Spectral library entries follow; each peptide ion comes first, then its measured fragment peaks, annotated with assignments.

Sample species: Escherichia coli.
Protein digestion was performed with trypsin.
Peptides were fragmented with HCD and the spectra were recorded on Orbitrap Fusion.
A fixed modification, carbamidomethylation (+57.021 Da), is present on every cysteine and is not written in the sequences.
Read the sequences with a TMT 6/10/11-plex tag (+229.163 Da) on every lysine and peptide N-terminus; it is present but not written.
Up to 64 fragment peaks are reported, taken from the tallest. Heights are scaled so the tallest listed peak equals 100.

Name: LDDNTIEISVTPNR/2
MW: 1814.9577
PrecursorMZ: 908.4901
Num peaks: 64
119.352 5
150.179 5
159.139 6
175.119 30 y1
176.166 14
181.252 7
181.609 82
188.166 12
212.103 9
229.129 5
230.176 68
272.135 10 y2-NH3
301.213 9
312.155 6
315.265 16 a1
343.260 14 b1
358.235 11
369.188 39 y3-NH3
376.282 7
386.215 13 y3
429.308 6
458.287 24 b2
470.236 8 y4-NH3
487.263 5 y4
573.314 42 b3
590.326 12
673.362 11 y6
687.357 15 b4
760.408 6 a5
770.394 10 b5-H2O
786.444 11 y7
787.450 16
788.405 20 b5
867.433 5
878.461 5
886.978 22
899.984 21 parent-NH3++
915.488 6 y8
1003.534 5
1029.578 5
1030.532 31 b7
1143.614 9 b8
1144.620 11 b8 isotope
1200.646 5
1212.631 6 b9-H2O
1213.640 10
1227.651 5
1231.655 6
1243.661 11 y11
1244.667 40
1312.708 6 b10-NH3
1314.654 5
1315.660 5
1358.689 8 y12
1359.696 29
1473.717 5 y13
1474.724 16
1587.804 12
1597.791 5
1614.817 11
1640.831 12
1641.813 25
1657.838 6
1658.839 100
Estimated probability: 0.99

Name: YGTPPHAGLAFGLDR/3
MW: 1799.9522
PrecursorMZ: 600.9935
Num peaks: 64
110.071 5 H immonium
120.081 2 F immonium
158.092 2 y1-NH3
175.119 18 y1
181.606 2
181.613 2
207.124 3 int PH-CO
230.176 8
235.119 3 int PH
242.150 3 int AGL
248.187 8
253.155 3
262.160 3
273.119 4 y2-NH3
276.158 3
301.681 3
302.671 4
304.177 4
310.687 18
315.679 20
324.684 27
373.210 6
376.282 3
393.239 2
418.737 4
427.742 20
432.735 3 b6-H2O++
441.740 30 b6++
442.277 5
443.224 3 y4-NH3
450.261 7
460.251 6 y4
463.261 2
477.258 9 b7++
505.769 27 b8++
507.282 8
523.315 8
528.782 5 y10++
533.298 27 b3-H2O
548.314 6
550.305 3
551.308 100 b3
562.311 5 b9++
577.309 2 y11++
590.293 2 y5-NH3
597.830 5 b10++
604.335 3
607.319 10 y5
625.835 7 y12++
630.351 2 b4-H2O
678.356 16 y6
699.875 2 b12++
728.492 3
757.434 2
758.437 4
777.474 4
791.440 7 y7
821.998 14
848.461 41 y8
919.497 46 y9
1042.574 3
1056.555 16 y10
1153.608 9 y11
1250.662 2 y12
Estimated probability: 0.99

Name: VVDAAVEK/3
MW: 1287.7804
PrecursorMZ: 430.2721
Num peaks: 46
143.118 3
176.166 3
188.166 2
201.123 4
229.118 1
229.173 1
230.176 28
244.161 6 y2-H2O++
248.187 2
301.250 9 a1
329.182 2
329.245 19 b1
331.260 2
343.260 2
347.192 2
359.219 2
359.255 1 y1-NH3
375.278 2
376.282 54 y1
386.266 1
394.675 2
400.318 1 a2
426.164 1
428.313 11 b2
445.340 2
447.319 4
471.355 3
487.314 16 y2-H2O
490.325 1
504.321 3
505.324 81 y2
514.325 3
515.308 2
542.336 3
543.340 100 b3
586.382 8 y3-H2O
604.393 19 y3
613.374 2
614.376 79 b4
639.409 1
644.351 2
657.419 11 y4-H2O
675.429 1 y4
684.411 1
685.413 48 b5
784.482 1 b6
Estimated probability: 0.99